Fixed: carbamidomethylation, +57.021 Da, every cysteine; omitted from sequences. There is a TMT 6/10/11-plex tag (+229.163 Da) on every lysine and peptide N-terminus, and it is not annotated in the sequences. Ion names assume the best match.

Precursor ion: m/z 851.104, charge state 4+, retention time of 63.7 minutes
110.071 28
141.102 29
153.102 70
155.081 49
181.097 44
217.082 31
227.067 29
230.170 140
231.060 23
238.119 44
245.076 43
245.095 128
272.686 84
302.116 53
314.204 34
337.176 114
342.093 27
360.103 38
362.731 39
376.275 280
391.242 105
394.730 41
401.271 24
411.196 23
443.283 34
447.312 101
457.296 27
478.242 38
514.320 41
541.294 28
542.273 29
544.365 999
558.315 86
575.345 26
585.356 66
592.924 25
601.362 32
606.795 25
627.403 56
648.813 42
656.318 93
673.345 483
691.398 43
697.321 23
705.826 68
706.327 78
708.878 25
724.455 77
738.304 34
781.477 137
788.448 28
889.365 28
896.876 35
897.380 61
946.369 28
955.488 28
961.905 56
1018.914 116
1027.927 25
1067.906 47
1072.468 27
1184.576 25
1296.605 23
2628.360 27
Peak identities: 376.275 [y1], 447.312 [y2], 544.365 [y3], 272.686 [y3++], 691.398 [y4], 788.448 [y5], 394.730 [y5++], 558.315 [b3], 673.345 [b4], 337.176 [b4++], 478.242 [b7++], 542.273 [b8++], 606.795 [b9++], 627.403 [y4-CH4SO], 724.455 [y5-CH4SO], 362.731 [y5-CH4SO++], 781.477 [y6-CH4SO], 541.294 [b3-NH3], 656.318 [b4-NH3], 705.826 [b11-H3PO4++], 155.081 [internal-PG], 217.082 [internal-ED-CO], 227.067 [internal-ED-H2O], 231.060 [internal-DD], 245.076 [internal-ED], 245.095 [internal-PM[+15.9949]], 302.116 [internal-GPM[+15.9949]], 342.093 [internal-DED-H2O], 360.103 [internal-DED], 411.196 [internal-PGQQ], 230.170 [tag ion], 706.327 [b11-H3PO4++ isotope]
Interpretation: GRDDPGQQET[+79.9663]DS[+79.9663]S[+79.9663]EDEDIIGPM[+15.9949]PAK (85%)
Elemental formula: C124[13C]8H214N33[15N]2O61P3S
Calculated monoisotopic mass: 3400.3862 Da
Share of listed intensity explained: 73%
Protein match: GPALPP motifs-containing protein 1 (GPALPP1, Q8IXQ4)
Protein's organism: Homo sapiens

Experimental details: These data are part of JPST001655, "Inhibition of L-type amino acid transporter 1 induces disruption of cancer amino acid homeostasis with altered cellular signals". In terms of species, the sample is from Homo sapiens. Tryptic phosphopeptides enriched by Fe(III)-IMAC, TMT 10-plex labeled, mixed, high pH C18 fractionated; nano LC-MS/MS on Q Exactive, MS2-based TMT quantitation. Experimental condition: material: biliary tract cancer cells; strain: KKU-100; time: 30 min; extract: Fe(III)-IMAC phosphopeptide enrichment. The digesting enzyme was trypsin. Instrument for these spectra: Q Exactive.